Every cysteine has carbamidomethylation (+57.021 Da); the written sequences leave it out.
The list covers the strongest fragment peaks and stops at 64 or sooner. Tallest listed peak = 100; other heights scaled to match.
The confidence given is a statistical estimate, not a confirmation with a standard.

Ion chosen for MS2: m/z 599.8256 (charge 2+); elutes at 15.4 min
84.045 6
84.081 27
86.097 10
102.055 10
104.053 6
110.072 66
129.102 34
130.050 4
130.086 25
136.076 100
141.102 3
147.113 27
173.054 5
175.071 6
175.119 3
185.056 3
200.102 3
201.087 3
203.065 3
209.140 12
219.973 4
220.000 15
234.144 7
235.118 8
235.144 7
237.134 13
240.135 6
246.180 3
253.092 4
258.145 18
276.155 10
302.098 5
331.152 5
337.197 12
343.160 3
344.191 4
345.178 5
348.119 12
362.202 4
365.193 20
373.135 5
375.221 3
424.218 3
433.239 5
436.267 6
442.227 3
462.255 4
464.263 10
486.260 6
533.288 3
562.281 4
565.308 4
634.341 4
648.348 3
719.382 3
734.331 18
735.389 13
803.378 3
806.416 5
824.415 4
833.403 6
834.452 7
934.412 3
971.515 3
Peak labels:
m/z 84.045: immonium E-H2O
m/z 84.081: immonium K-NH3
m/z 102.055: immonium E
m/z 110.072: immonium H
m/z 129.102: y1-H2O
m/z 130.086: y1-NH3
m/z 147.113: y1
m/z 258.145: y2-H2O
m/z 276.155: y2
m/z 337.197: a4
m/z 365.193: b4
m/z 375.221: y3
m/z 436.267: a5
m/z 462.255: y4
m/z 464.263: b5
m/z 486.260: y9²⁺
m/z 533.288: y5
m/z 565.308: b6
m/z 634.341: y6
m/z 648.348: b7-H2O
m/z 719.382: b8-H2O
m/z 735.389: y7
m/z 806.416: b9-H2O
m/z 824.415: b9
m/z 834.452: y8
m/z 971.515: y9
ID: AGVHVTTASVEK 99%
PTMs: none
Calculated monoisotopic mass: 1197.6354 Da
Cleavages seen: 9 of 11
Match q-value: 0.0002
Source protein: Protein DJ-1 (PF3D7_0627500, C6KTB1)

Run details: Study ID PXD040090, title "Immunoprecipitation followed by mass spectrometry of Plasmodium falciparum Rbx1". The sample was obtained from Plasmodium falciparum 3D7. Sample conditions: genotype: episomal PfRbx1-myc expression; treatment: Myc-Trap immunoprecipitation; extract: anti-Myc immunoprecipitate eluate. Enzyme: trypsin. Tandem mass spectra were obtained on Q Exactive HF by means of HCD fragmentation.